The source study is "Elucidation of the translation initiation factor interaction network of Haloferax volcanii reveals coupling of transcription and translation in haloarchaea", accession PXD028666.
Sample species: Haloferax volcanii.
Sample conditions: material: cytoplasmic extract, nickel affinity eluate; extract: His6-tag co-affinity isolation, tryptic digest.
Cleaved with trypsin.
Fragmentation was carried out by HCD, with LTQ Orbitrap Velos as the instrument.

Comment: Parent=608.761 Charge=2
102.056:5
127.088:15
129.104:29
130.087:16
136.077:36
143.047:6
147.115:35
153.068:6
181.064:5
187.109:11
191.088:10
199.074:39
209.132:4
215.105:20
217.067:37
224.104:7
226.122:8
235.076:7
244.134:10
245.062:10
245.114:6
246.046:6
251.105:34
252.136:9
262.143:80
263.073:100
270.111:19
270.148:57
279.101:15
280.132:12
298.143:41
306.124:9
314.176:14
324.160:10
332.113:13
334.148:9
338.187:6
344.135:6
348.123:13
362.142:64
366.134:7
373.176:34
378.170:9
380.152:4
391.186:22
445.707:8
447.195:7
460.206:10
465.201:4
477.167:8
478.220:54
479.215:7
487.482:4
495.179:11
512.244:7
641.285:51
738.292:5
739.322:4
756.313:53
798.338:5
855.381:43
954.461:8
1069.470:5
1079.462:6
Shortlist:
1) M(ox)DVVDYSEDK 90%
Modifications: oxidation on M1; Chemical formula: C50H77N11O22S; Share of listed intensity explained: 77%; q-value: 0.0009
Ion assignments:
102.056:5 = imm E
127.088:15 = unassigned
129.104:29 = y1-H2O
130.087:16 = y1-NH3
136.077:36 = imm Y
143.047:6 = unassigned
147.115:35 = y1
153.068:6 = unassigned
181.064:5 = unassigned
187.109:11 = int. DV-CO
191.088:10 = unassigned
199.074:39 = b2-CH4SO
209.132:4 = unassigned
215.105:20 = int. DV
217.067:37 = unassigned
224.104:7 = unassigned
226.122:8 = unassigned
235.076:7 = a2
244.134:10 = y2-H2O
245.062:10 = b2-H2O
245.114:6 = y2-NH3
246.046:6 = unassigned
251.105:34 = int. YS
252.136:9 = unassigned
262.143:80 = y2
263.073:100 = b2
270.111:19 = unassigned
270.148:57 = unassigned
279.101:15 = int. DY
280.132:12 = unassigned
298.143:41 = b3-CH4SO
306.124:9 = unassigned
314.176:14 = int. DVV
324.160:10 = unassigned
332.113:13 = int. SED
334.148:9 = a3
338.187:6 = unassigned
344.135:6 = b3-H2O
348.123:13 = int. DYS-H2O
362.142:64 = b3
366.134:7 = int. DYS
373.176:34 = y3-H2O
378.170:9 = int. VDY
380.152:4 = int. YSE
391.186:22 = y3
445.707:8 = unassigned
447.195:7 = unassigned
460.206:10 = y4-H2O
465.201:4 = int. VDYS
477.167:8 = unassigned
478.220:54 = y4
479.215:7 = unassigned
487.482:4 = unassigned
495.179:11 = int. DYSE
512.244:7 = b5-CH4SO
641.285:51 = y5
738.292:5 = unassigned
739.322:4 = unassigned
756.313:53 = y6
798.338:5 = unassigned
855.381:43 = y7
954.461:8 = y8
1069.470:5 = y9
1079.462:6 = unassigned